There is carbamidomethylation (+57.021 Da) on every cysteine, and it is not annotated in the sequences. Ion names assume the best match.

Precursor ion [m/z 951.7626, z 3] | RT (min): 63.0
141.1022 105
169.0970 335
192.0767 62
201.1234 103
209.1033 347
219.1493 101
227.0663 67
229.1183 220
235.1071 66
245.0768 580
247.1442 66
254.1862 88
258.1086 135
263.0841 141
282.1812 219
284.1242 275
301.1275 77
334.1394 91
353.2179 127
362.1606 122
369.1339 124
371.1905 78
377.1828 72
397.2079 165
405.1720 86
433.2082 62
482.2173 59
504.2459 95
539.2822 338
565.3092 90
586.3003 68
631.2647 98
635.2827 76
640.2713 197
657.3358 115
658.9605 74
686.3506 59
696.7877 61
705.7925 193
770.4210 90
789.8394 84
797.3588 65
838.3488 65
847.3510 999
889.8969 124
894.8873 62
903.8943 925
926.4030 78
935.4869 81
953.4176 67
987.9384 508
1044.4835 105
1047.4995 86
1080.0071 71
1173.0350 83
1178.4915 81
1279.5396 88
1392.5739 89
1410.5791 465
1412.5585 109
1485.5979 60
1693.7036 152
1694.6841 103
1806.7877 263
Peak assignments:
- y2, 263.0841
- y3, 362.1606
- y10, 1047.4995
- b2, 209.1033
- b3, 369.1339
- b4, 482.2173
- b7, 797.3588
- b8, 926.4030
- b10, 1178.4915
- b11, 1279.5396
- b11²⁺, 640.2713
- b12, 1410.5791
- b12²⁺, 705.7925
- b14²⁺, 789.8394
- b15, 1693.7036
- b15²⁺, 847.3510
- b16, 1806.7877
- b16²⁺, 903.8943
- b18²⁺, 987.9384
- b19²⁺, 1044.4835
- b20²⁺, 1080.0071
- b22²⁺, 1173.0350
- y2-H2O, 245.0768
- b11-H2O²⁺, 631.2647
- b12-H2O, 1392.5739
- b12-H2O²⁺, 696.7877
- b15-H2O²⁺, 838.3488
- b16-H2O²⁺, 894.8873
- PA-CO internal, 141.1022
- PA internal, 169.0970
- LS internal, 201.1234
- FV-CO internal, 219.1493
- EV internal, 229.1183
- FV internal, 247.1442
- AAD internal, 258.1086
- LPA internal, 282.1812
- PAD internal, 284.1242
- ADF internal, 334.1394
- PAIA internal, 353.2179
- IAAD internal, 371.1905
- PADL internal, 397.2079
- ADFV internal, 433.2082
- PAIAAD internal, 539.2822
Sequence: AHCLSEVEHDTMPADLPAIAADFVED (confident, 99%)
Molecular formula: C122H185N31O44S2; Explained intensity: 83%; Cleavages seen: 17 of 25; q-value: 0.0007; Measured neutral mass: 2852.266 Da; Specificity: one end was not made by the enzyme; Residues whose order the peaks leave open: A1-H2, S5-V7, H9-D10, P13-A14, P17-A18, A21-D22, E25-D26

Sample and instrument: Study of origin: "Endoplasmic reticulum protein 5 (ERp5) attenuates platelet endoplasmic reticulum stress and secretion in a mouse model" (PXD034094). Sample source (organism): Mus musculus. Conditions of this sample: genotype: wild type; material: platelet releasate; treatment: thrombin 0.5 U/ml; time: 5 min; sex: male. The protein sample was treated with trypsin for digestion. Fragmentation was carried out by HCD, with Q Exactive HF as the instrument.